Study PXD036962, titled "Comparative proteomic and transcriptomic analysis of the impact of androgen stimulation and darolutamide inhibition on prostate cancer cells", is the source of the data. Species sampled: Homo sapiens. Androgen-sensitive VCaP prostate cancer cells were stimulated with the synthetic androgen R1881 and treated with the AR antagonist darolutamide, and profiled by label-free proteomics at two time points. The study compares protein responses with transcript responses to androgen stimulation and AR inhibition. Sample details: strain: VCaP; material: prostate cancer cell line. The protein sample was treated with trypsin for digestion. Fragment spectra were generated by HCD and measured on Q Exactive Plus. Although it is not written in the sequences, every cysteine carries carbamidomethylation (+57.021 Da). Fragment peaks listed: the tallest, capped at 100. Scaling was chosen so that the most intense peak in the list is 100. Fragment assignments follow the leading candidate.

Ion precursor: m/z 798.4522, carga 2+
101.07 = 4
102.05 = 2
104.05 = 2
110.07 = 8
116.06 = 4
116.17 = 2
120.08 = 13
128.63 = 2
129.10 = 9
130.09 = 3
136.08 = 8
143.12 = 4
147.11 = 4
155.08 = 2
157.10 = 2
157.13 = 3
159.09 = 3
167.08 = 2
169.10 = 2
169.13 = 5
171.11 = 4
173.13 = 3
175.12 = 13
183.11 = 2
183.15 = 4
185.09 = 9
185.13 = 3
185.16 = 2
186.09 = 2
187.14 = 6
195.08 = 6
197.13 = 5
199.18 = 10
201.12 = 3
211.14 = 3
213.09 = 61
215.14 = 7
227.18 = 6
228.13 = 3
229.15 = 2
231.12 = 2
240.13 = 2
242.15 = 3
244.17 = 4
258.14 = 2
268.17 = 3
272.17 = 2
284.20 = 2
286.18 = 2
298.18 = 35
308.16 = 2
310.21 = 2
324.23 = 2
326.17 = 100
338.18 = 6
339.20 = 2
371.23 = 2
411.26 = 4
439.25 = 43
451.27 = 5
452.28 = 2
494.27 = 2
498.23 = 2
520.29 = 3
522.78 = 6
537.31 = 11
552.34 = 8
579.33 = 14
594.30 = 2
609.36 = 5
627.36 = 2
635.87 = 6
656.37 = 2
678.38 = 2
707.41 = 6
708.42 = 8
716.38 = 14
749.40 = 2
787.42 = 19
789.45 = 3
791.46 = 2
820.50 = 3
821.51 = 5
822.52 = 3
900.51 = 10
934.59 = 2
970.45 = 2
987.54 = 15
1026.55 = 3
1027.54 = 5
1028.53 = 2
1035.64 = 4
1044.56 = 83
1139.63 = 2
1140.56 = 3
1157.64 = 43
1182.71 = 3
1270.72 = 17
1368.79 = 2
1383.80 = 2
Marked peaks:
y1 +R 175.12
y2 +Y 338.18
y3 +I 451.27
y4 +Q 579.33
y5 +H 716.38
y6 +A 787.42
y7 +L 900.51
y8 +S 987.54
y8++ 494.27
y9 +G 1044.56
y9++ 522.78
y10 +L 1157.64
y11 +L 1270.72
y11++ 635.87
y12 +I 1383.80
b2 +(+27.99)-SP 213.09
b3 +I 326.17
b4 +L 439.25
b5 +L 552.34
b6 +G 609.36
y9-H2O 1026.55
y10-H2O 1139.63
b2-H2O 195.08
b3-H2O 308.16
b7-H2O 678.38
b8-H2O 791.46
a2 185.09
a3 298.18
a4 411.26
prec-H2O++ 789.45
int LG-CO 143.12
int LA-CO 157.13
int LG 171.11
int SL-CO 173.13
int SL-H2O 183.11
int PI-CO 183.15
int LA 185.13
int IL-CO 199.18
int SL 201.12
int PI 211.14
int IL 227.18
int LGS-H2O 240.13
int QI 242.15
int LGS 258.14
int LLG 284.20
int PIL 324.23
int LLGS 371.23
immonium Q 101.07
immonium H 110.07
immonium Y 136.08
Peptide: (+27.99)-SPILLGSLAHQIYR [fairly confident, 85%]
Chemical formula: C73H118N20O20
Calculated monoisotopic mass: 1594.8831 Da
Mass error: +4.2 ppm
Matched intensity: 78%
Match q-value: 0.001
Species: Homo sapiens
Residues the ladder does not order: S1-P2